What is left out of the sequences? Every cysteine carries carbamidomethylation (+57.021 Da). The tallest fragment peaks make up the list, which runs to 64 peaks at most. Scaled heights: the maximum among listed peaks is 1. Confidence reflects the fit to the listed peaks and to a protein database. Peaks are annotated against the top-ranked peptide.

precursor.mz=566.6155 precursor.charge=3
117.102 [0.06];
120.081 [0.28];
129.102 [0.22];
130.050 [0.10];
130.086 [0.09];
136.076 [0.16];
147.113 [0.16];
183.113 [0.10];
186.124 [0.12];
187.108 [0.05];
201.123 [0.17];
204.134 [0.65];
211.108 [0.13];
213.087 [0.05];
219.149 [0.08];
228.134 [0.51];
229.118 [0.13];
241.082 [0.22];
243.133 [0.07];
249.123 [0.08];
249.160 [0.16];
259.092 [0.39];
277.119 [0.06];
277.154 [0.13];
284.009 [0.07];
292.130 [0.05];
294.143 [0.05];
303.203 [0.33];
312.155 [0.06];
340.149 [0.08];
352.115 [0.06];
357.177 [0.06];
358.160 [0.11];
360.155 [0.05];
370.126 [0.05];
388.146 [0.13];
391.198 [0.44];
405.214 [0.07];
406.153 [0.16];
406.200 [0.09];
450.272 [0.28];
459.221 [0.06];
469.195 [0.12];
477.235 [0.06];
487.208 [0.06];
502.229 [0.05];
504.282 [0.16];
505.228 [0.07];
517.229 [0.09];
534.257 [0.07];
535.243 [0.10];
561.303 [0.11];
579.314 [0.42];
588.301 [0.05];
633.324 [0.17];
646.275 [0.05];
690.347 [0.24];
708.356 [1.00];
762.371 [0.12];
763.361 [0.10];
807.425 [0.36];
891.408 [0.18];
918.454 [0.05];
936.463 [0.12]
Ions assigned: y6 708.36, y2 204.13, b2 228.13, b3 391.20, y5 579.31, internal-EQ(deam) 259.09, y7 807.43, y3 303.20, y4 450.27, F immonium 120.08, y6-H2O 690.35, internal-EQ(deam)-H2O 241.08, y1-H2O 129.10, b7 891.41, internal-EV-CO 201.12, b5 633.32, b4 504.28, Y immonium 136.08, y1 147.11, internal-YL-CO 249.16, internal-YL 277.15, b2-NH3 211.11, internal-EV 229.12, b6 762.37, y2-H2O 186.12, y8 936.46, y5-H2O 561.30, internal-Q(deam)EV 358.16, internal-YLEQ(deam) 535.24, y1-NH3 130.09, internal-YLE 406.20, internal-Q(deam)EV-H2O 340.15, internal-EF-CO 249.12, internal-LE 243.13, internal-QYLE 534.26, internal-VEEF 505.23, internal-QYL 405.21, internal-EF 277.12, y2-NH3 187.11, y8-H2O 918.45, internal-QY 292.13
Assignment: VQYLEQ(deam)EVEEFVGK
Assignment confidence: firm, 98%
Lower-ranked matches: -
PTMs: deamidation on Q6
Molecular formula: C77H116N16O27
Theoretical neutral mass: 1696.8196 Da
Error: +3.0 ppm
Protein: BAG family molecular chaperone regulator 4 (BAG4, O95429)
Position in protein: 390-403
Organism: Homo sapiens
Observed mass: 1696.825 Da
Order not shown by the fragments: V1-Q2

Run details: Sampled organism(s): Homo sapiens. Enzymatic digestion was performed using trypsin. Peptide fragmentation: HCD.